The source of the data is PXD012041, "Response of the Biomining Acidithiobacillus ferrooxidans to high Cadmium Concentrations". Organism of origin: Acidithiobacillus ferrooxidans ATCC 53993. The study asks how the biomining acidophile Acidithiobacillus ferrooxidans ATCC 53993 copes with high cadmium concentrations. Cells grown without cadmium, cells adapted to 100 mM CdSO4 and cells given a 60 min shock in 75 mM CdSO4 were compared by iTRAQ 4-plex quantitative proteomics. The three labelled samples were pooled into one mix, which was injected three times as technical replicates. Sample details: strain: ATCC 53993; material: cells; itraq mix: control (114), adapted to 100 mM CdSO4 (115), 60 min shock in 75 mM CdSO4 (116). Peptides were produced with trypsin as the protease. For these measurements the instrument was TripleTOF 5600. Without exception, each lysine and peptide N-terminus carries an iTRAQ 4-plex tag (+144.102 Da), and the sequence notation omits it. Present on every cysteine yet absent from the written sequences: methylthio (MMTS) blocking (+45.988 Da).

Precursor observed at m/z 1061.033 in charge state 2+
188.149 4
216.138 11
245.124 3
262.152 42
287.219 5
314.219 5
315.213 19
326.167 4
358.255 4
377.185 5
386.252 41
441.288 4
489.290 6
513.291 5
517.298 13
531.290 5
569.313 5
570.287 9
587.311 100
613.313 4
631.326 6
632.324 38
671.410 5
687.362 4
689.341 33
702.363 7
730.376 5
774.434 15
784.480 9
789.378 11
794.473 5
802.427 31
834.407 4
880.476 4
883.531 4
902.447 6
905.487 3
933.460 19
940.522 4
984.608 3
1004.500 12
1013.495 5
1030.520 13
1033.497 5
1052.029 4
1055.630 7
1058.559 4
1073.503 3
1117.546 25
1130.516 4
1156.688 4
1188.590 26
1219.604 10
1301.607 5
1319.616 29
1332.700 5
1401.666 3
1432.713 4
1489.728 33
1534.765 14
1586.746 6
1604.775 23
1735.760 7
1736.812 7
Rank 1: AVAMDGLMASGALSDPLDSR
Reliability: 0.99
Runners-up: none
Modifications: only the fixed ones
Chemical formula: C85[13C]3H149N24[15N]O31S2
Theoretical neutral mass: 2120.0364 Da
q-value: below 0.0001
Source protein: PspA/IM30 family protein (DN052_15695, A0A2W1KBP1)
Neutral mass: 2120.051 Da
Residues whose order the peaks leave open: A1-V2, G11-A12, S14-D15, P16-L17, S19-R20
Peak assignments: y5 (587.311), y2 (262.152), b3 (386.252), b5 (632.324), b6 (689.341), y15 (1489.728), b7 (802.427), y13 (1319.616), y12 (1188.590), y11 (1117.546), y16 (1604.775), b8 (933.460), b2 (315.213), a7 (774.434), b15 (1534.765), y10 (1030.520), b4 (517.298), b9 (1004.500), y7 (789.378), b12 (1219.604), y5-NH3 (570.287), y16-H2O (1586.746), y8 (902.447), y3 (377.185), y5-H2O (569.313), b13 (1332.700), a2 (287.219), y10-NH3 (1013.495), y13-H2O (1301.607), a3 (358.255), y14 (1432.713), p-H2O++ (1052.029), a1 (188.149), b10-H2O (1073.503), y2-NH3 (245.124)